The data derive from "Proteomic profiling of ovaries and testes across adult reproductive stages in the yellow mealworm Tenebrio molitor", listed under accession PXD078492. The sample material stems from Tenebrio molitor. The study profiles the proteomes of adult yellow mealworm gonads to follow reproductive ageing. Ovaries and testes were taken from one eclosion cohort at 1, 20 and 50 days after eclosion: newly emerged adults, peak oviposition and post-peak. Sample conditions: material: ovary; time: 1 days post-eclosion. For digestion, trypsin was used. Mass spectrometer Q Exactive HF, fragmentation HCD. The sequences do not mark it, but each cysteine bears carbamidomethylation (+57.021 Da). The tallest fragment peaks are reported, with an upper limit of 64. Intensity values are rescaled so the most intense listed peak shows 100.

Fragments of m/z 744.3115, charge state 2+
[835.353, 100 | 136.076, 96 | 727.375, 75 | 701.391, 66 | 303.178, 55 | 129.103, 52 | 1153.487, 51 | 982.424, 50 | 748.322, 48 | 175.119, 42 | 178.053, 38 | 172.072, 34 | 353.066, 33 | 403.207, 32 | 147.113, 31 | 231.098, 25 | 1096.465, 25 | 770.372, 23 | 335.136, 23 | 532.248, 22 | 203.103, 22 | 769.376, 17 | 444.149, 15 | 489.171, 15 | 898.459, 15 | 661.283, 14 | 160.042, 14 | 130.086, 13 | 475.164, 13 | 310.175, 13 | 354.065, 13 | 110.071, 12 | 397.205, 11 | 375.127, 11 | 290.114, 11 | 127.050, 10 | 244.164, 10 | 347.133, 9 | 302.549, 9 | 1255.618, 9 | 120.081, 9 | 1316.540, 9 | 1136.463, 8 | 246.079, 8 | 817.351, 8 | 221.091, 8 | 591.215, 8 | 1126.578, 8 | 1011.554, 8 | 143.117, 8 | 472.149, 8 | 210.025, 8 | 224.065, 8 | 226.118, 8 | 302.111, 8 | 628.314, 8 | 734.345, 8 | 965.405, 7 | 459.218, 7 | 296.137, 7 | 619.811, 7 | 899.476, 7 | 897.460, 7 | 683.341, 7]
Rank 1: GNYGNFSSEEGGNR
Probability: 0.99
Close rivals: none
PTMs: none | Error: +0.8 ppm | Share of listed intensity explained: 44% | Bonds covered: 9 of 13 | Source protein: RRM domain-containing protein (GEV33_011428, A0A8J6HAT6) | Protein positions: 175-188 | Precursor neutral mass: 1486.608 Da
Fragment matches: y1 (175.119), y4 (403.207), y5 (532.248), y7 (748.322), y8 (835.353), y9 (982.424), y10 (1096.465), y11 (1153.487), y12 (1316.540), b2 (172.072), b3 (335.136), y8-H2O (817.351), y9-NH3 (965.405), y11-NH3 (1136.463), b4-NH3 (375.127), b5-NH3 (489.171), internal YG (221.091), imm(F) (120.081), imm(Y) (136.076)